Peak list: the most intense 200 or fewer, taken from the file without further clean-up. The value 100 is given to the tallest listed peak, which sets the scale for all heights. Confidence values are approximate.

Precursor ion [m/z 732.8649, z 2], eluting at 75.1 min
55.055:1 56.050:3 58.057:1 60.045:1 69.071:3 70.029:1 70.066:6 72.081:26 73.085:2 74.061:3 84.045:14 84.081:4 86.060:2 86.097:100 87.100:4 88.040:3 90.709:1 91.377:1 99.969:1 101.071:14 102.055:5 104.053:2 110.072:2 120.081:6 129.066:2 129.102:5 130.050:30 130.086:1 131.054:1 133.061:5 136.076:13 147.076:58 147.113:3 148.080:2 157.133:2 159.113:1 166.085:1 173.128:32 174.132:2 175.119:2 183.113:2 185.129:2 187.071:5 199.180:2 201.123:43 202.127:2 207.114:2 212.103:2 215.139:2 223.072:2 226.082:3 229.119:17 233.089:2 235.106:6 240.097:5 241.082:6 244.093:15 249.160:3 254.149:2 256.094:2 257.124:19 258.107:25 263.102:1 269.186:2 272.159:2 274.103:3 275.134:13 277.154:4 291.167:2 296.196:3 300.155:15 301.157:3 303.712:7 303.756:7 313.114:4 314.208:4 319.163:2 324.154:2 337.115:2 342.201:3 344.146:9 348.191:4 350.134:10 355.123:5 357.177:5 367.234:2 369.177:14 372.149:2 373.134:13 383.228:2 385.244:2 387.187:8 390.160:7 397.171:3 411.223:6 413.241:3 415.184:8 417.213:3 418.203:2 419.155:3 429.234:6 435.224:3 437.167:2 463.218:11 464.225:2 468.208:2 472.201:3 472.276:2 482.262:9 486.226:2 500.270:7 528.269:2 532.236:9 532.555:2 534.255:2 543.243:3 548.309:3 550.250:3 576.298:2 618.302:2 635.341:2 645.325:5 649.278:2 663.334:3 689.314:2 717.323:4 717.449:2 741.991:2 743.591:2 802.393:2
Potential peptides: {"SLIDAYLADLDQQ": "99%"}
Molecular formula: C64H101N15O24
Calculated monoisotopic mass: 1463.7144 Da
Precursor error: +0.6 ppm
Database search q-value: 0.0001
From protein: ATP synthase subunit b (atpF, A0A3F3H4D5)
Residues whose order the peaks leave open: S1-L2, A8-L10
Ion assignments: 60.045 [a1]; 84.045 [imm. Q-NH3]; 86.097 [imm. L/I]; 87.100 [imm. L/I iso1]; 88.040 [imm. D]; 101.071 [imm. Q]; 129.066 [y1-H2O]; 130.050 [y1-NH3]; 131.054 [y1-NH3 iso1]; 136.076 [imm. Y]; 147.076 [y1]; 148.080 [y1 iso1]; 157.133 [internal LA-CO]; 173.128 [a2]; 174.132 [a2 iso1]; 183.113 [b2-H2O]; 185.129 [internal LA]; 187.071 [internal DA]; 201.123 [b2]; 202.127 [b2 iso1]; 207.114 [internal AY-CO]; 229.119 [internal ID]; 235.106 [internal AY]; 244.093 [internal DQ]; 249.160 [internal YL-CO]; 257.124 [y2-H2O]; 258.107 [y2-NH3]; 275.134 [y2]; 277.154 [internal YL]; 296.196 [b3-H2O]; 300.155 [internal IDA]; 301.157 [internal IDA iso1]; 314.208 [b3]; 342.201 [internal LID]; 344.146 [internal DLD]; 348.191 [internal AYL]; 350.134 [internal DAY]; 357.177 [internal LDQ]; 372.149 [y3-H2O]; 373.134 [y3-NH3]; 390.160 [y3]; 411.223 [b4-H2O]; 413.241 [internal LIDA]; 415.184 [internal ADLD]; 429.234 [b4]; 463.218 [internal IDAY]; 464.225 [internal IDAY iso1]; 472.201 [internal DLDQ]; 472.276 [a5]; 482.262 [b5-H2O]; 500.270 [b5]; 635.341 [a6]; 645.325 [b6-H2O]; 663.334 [b6]; 689.314 [y6]; 802.393 [y7]

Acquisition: The sample was obtained from Fructobacillus tropaeoli. Sample details: strain: CRL 2034; material: cell-free extract; medium: MRSf; time: 24 h growth; extract: size-exclusion chromatography selenium peak fraction, trypsin digest. Protein cleavage by trypsin. MS2 spectra: HCD, acquired on Q Exactive HF.